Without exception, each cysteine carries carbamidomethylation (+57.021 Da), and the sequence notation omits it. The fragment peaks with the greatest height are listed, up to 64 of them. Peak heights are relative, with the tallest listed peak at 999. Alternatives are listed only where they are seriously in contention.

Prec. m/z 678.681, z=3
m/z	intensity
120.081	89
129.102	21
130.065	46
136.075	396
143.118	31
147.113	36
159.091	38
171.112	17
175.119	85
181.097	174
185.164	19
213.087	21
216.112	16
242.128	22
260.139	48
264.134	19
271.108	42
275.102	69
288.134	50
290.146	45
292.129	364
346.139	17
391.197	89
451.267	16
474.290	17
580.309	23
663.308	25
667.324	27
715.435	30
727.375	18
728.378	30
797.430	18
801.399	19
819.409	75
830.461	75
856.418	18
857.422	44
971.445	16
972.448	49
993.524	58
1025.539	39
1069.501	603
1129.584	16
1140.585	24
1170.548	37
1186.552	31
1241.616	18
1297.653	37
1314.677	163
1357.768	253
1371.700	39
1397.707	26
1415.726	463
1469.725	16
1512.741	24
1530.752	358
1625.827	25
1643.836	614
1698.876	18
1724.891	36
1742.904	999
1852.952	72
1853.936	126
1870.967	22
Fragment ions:
mz,ion
120.081,F immonium
136.075,Y immonium
143.118,internal GI-CO
171.112,internal GI
175.119,y1
264.134,a2
275.102,b2-NH3
290.146,y2
292.129,b2
391.197,b3
663.308,y5
801.399,y6-H2O
819.409,y6
856.418,b8-H2O
1297.653,y11-NH3
1314.677,y11
1397.707,y12-H2O
1415.726,y12
1512.741,y13-H2O
1530.752,y13
1625.827,y14-H2O
1643.836,y14
1724.891,y15-H2O
1742.904,y15
1852.952,y16-H2O
1853.936,y16-NH3
1870.967,y16
Candidates, best first:
- YQVIDTPGILDRPFEDR: firm
Chemical formula: C91H140N24O29
Calculated monoisotopic mass: 2033.0218 Da
Matched intensity: 68%
Cleavages seen: 10 of 16
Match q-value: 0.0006
Residues the ladder does not order: P7-D11, P13-E15

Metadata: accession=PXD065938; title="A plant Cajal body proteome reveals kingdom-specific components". Organism(s): Nicotiana benthamiana. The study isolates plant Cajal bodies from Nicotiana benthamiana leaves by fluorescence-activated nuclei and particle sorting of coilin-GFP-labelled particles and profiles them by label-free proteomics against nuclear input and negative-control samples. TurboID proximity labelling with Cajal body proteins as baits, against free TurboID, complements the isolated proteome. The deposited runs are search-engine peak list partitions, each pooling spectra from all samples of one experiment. Conditions of this sample: material: leaf nuclear fractions and isolated Cajal bodies; extract: fluorescence-activated sorted nuclei and particles, crosslink reversed; method: label-free, Orbitrap Exploris 480, top20 HCD; pooled peak list. The protein sample was treated with trypsin for digestion. Fragment m/z values are singly charged equivalents where a charge could be assigned, and as recorded otherwise.